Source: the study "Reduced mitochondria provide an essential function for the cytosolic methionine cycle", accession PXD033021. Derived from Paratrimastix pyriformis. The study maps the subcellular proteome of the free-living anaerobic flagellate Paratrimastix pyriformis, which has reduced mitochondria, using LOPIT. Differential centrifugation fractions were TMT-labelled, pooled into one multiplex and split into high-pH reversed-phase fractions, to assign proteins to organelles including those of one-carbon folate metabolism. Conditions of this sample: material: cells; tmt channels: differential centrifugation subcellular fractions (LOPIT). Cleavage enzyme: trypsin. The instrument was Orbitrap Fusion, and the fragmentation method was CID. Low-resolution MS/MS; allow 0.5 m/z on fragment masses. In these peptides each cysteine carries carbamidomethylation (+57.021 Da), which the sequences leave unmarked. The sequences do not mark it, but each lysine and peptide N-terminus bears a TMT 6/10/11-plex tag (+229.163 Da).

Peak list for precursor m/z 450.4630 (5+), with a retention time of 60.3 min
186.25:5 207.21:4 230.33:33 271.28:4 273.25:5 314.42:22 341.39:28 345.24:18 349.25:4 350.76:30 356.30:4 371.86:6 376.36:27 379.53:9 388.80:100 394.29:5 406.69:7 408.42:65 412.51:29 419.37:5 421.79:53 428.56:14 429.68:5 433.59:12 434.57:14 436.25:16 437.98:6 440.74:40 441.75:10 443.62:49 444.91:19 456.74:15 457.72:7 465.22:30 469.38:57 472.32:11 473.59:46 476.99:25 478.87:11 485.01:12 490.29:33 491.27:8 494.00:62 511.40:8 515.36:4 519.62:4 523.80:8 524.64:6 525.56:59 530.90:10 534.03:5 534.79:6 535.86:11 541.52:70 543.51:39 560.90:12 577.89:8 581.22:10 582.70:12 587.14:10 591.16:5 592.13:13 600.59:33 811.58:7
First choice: DIKPHNVMIDHNK
Assignment confidence: high, 99%
Calculated mass: 2247.2766 Da
Mass error: +0.9 ppm
Backbone bonds with an ion: 11 of 12
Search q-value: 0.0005
Protein: non-specific serine/threonine protein kinase (PAPYR_4333, A0ABQ8UPF8)
Species: Paratrimastix pyriformis
Observed mass: 2247.279 Da
Residues the ladder does not order: I2-K3
Identified fragments:
314.42: y3^2
345.24: b1
371.86: y4^2
376.36: y1
388.80: b6^3
408.42: b3^2
421.79: b7^3
428.56: y5^2
456.74: b4^2
472.32: y2-18
478.87: y10^3
490.29: y2
491.27: y2 13C
494.00: y6^2
525.56: b5^2
541.52: b10^3
543.51: y7^2
582.70: b6^2
587.14: b11^3
600.59: y8^2
811.58: b10^2